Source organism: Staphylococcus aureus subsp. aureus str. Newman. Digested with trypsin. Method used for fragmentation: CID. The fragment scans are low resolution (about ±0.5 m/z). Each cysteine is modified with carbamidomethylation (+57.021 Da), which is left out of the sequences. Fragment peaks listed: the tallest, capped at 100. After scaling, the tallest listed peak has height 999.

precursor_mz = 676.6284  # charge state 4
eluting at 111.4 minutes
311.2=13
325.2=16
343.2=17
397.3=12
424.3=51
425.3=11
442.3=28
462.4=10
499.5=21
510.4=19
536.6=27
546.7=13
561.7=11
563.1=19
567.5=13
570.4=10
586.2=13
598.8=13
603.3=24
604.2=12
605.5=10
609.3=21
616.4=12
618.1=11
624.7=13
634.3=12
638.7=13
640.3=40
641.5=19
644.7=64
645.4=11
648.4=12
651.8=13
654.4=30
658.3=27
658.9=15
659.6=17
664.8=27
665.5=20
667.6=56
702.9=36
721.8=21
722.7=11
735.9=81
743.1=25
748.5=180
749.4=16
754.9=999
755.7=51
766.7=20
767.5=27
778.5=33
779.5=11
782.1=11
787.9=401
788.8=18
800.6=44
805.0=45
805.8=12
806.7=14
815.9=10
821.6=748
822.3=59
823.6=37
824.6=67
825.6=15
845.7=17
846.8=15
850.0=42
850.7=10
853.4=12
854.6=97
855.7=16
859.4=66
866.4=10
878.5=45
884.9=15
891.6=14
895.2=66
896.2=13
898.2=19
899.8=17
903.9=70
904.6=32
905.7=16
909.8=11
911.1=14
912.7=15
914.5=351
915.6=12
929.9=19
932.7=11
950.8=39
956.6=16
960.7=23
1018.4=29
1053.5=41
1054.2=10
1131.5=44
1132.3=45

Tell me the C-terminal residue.
Lysine, K.

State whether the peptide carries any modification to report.
Yes. Modification entry: a heavy SILAC label on K16 and a heavy SILAC label on K25.

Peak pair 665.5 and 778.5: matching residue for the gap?
That is a gap of 113.0, so it matches leucine or isoleucine (L/I) (residue mass 113.1).

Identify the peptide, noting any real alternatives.
AGITVGVADIVVLPDK[Label:13C(6)15N(2)]QQILDEHEK[Label:13C(6)15N(2)]
Conf.: near certain

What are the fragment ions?
424.3: b5-H2O | 425.3: b5-H2O 13C | 442.3: b5 | 665.5: y5 | 735.9: y19 3+ | 748.5: y12 2+ | 754.9: y20 3+ | 778.5: y6 | 779.5: y6 13C | 787.9: y21 3+ | 805.0: y13 2+ | 821.6: y22 3+ | 854.6: y14 2+ | 903.9: y15 2+ | 960.7: y16 2+ | 1053.5: y18 2+ | 1131.5: y20 2+

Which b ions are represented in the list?
b5.

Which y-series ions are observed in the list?
y5, y6, y12, y13, y14, y15, y16, y18, y19, y20, y21 and y22.